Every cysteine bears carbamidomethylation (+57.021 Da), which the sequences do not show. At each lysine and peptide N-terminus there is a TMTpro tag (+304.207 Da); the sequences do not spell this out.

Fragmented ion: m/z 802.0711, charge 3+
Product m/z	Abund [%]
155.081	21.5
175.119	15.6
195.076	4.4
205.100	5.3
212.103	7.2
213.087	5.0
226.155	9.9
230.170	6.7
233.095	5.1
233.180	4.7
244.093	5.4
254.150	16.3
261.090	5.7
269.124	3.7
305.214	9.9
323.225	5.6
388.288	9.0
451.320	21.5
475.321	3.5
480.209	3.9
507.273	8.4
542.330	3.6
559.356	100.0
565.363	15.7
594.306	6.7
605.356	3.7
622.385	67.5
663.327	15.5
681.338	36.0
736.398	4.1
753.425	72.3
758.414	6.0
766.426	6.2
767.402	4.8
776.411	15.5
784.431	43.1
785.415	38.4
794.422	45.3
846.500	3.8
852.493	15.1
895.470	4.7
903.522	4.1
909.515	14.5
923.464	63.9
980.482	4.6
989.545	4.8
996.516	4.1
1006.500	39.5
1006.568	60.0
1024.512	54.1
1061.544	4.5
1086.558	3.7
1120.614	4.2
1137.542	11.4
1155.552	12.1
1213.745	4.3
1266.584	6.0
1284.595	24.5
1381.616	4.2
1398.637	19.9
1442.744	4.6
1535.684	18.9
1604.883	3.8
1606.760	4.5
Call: SDSSLETMENPGVMGNK - high
Modifications: only the fixed ones
Precursor mass error: +0.3 ppm
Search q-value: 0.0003
Observed mass: 2403.191 Da
Residues the ladder does not order: S1-D2
Annotation: 753.425 -> y4, 622.385 -> y3, 923.464 -> b6, 1006.568 -> y7, 1024.512 -> b7, 794.422 -> b5, 1006.500 -> b7-H2O, 681.338 -> b4, 1284.595 -> b9, 451.320 -> y1, 155.081 -> internal-PG, 1398.637 -> b10, 1535.684 -> b12-NH3, 254.150 -> internal-PGV, 565.363 -> y2, 663.327 -> b4-H2O, 776.411 -> b5-H2O, 852.493 -> y5, 909.515 -> y6, 1155.552 -> b8, 1137.542 -> b8-H2O, 305.214 -> intact tag, 507.273 -> b2, 212.103 -> internal-NP, 594.306 -> b3, 766.426 -> a5, 1266.584 -> b9-H2O, 261.090 -> internal-ME, 244.093 -> internal-EN, 205.100 -> internal-TM-CO, 233.095 -> internal-TM, 989.545 -> y7-NH3, 895.470 -> a6, 1381.616 -> b10-NH3, 1120.614 -> y8, 996.516 -> a7, 736.398 -> y4-NH3, 605.356 -> y3-NH3, 269.124 -> internal-NPG

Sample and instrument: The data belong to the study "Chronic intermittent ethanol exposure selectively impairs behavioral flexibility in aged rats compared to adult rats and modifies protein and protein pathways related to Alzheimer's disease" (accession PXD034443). Species of origin: Rattus norvegicus. Sample conditions: material: hippocampus; time: aged (70 weeks old at start); tmt mix: ethanol gavage and water gavage rats; fraction: 18. Digestion was done with trypsin. Instrument used: Q Exactive HF.